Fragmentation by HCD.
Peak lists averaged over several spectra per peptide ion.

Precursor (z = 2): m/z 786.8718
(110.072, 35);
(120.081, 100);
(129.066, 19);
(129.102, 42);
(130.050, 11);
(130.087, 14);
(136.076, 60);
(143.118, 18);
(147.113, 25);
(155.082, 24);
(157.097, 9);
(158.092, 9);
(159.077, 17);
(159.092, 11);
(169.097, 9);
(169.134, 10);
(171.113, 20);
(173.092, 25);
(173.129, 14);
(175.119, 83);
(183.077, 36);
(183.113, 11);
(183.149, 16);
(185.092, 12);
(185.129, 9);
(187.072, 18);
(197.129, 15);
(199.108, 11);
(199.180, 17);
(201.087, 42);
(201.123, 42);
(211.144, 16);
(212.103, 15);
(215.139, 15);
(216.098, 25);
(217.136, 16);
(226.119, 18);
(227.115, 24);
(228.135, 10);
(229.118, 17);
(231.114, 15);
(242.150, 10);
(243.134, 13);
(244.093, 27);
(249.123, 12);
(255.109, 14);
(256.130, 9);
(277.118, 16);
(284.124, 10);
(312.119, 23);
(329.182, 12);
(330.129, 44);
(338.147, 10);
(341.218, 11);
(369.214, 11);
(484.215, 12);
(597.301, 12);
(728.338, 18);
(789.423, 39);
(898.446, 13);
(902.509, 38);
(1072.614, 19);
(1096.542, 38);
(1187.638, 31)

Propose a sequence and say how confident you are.
* EAEFPTGIMLEQHA | 0.99

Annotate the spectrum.
y2 +HA 227.115, y4 +EQ 484.215, y5 +L 597.301, y6 +M 728.338, y8 +GI 898.446, y10 +PT 1096.542, b2 +EA 201.087, b3 +E 330.129, y3-17 338.147, b2-18 183.077, b3-18 312.119, a2 173.092, internal PTG 256.130, internal PTGI 369.214, Imm-H 110.072, Imm-F 120.081

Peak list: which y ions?
y2, y4, y5, y6, y8 and y10.

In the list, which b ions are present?
b2 and b3.